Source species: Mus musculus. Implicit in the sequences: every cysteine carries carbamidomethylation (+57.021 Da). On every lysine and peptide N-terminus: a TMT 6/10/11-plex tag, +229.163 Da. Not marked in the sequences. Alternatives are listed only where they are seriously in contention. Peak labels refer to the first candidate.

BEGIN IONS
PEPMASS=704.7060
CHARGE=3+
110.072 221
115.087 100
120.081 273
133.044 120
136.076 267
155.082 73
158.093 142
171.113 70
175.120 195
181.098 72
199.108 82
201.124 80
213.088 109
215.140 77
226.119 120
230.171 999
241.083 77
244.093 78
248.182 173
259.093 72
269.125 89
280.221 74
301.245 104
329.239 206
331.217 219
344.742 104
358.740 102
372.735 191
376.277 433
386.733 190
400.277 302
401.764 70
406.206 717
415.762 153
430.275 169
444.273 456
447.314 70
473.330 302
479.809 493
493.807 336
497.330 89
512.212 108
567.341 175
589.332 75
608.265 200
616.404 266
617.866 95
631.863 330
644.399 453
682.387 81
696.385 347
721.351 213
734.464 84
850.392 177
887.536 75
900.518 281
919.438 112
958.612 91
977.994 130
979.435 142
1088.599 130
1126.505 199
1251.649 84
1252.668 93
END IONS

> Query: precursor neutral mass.
2111.096 Da, i.e. (m/z − 1.00728) × 3.

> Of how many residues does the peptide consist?
It contains 15 residues.

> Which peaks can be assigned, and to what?
y1 175.120 | y4 406.206 | y6 608.265 | y7 721.351 | y8 850.392 | y9 979.435 | y10 1126.505 | b2++ 358.740 | b3++ 415.762 | b4 887.536 | b4++ 444.273 | b5++ 493.807 | b6++ 567.341 | b7++ 631.863 | b8++ 696.385 | y1-NH3 158.093 | immonium F 120.081 | tag ion 230.171

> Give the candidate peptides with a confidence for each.
KENGVFEEISN[Deamidated]SSGR
Match probability: 99%
Alternatives: none found

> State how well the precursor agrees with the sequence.
Theoretical m/z = 704.7040, thus error = +2.9 ppm.